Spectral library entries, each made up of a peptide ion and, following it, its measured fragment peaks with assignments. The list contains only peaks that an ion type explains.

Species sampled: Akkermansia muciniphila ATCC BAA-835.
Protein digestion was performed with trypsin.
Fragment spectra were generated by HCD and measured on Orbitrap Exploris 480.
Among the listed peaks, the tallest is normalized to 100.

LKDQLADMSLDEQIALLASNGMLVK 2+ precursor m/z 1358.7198
129.10	35	y1-H2O
244.09	19	int DQ
359.26	20	y3
485.27	21	b4
547.33	25	y5
598.36	31	b5
661.37	29	y6
669.39	36	b6
748.40	65	y7
784.42	76	b7
819.44	100	y8
915.46	47	b8
932.53	72	y9
1002.50	28	b9
1045.61	49	y10
1115.57	27	b10
1116.64	88	y11
1229.73	30	y12
1230.60	48	b11
1349.72	25	p-H2O^2
1350.21	54	p-NH3^2
1486.83	27	y14
1600.78	21	b14
1671.82	18	b15
1801.99	24	y17
Assignment confidence: 0.99

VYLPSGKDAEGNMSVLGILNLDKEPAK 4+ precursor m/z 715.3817
104.05	9	Imm-M
129.10	13	y1-H2O
136.08	44	Imm-Y
147.11	8	y1
235.14	91	a2
263.14	100	b2
315.20	20	y3
370.21	5	int PSGK
376.22	10	b3
514.30	9	y9^2
572.34	9	y5
599.35	15	y11^2
655.89	17	y12^2
687.37	9	y6
705.42	7	y13^2
748.94	12	y14^2
796.08	8	y23^3
800.45	8	y7
828.44	55	y24^3
866.13	13	y25^3
899.99	6	y17^2
914.50	24	y8
1000.04	6	y19^2
1027.58	25	y9
1057.55	10	y20^2
1140.66	6	y10
1197.69	29	y11
1310.77	13	y12
Assignment confidence: 0.99

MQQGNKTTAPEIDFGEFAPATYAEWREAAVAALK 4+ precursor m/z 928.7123
104.05	15	Imm-M
120.08	24	Imm-F
129.10	17	y1-H2O
147.11	9	y1
227.10	24	int PE
260.11	21	b2
260.20	9	y2
331.23	8	y3
334.14	12	int FGE
340.19	10	int PEI
388.17	7	b3
402.28	10	y4
455.21	43	int PEID
593.78	10	b11^2
602.28	7	int PEIDF
707.83	15	b13^2
873.96	100	y16^2
889.43	7	b8
909.48	43	y17^2
942.45	8	b9-H2O
960.46	54	b9
983.02	47	y18^2
1047.54	17	y19^2
1076.06	55	y20^2
1149.58	23	y21^2
1186.56	11	b11
1207.10	25	y22^2
1414.66	7	b13
Assignment confidence: 0.99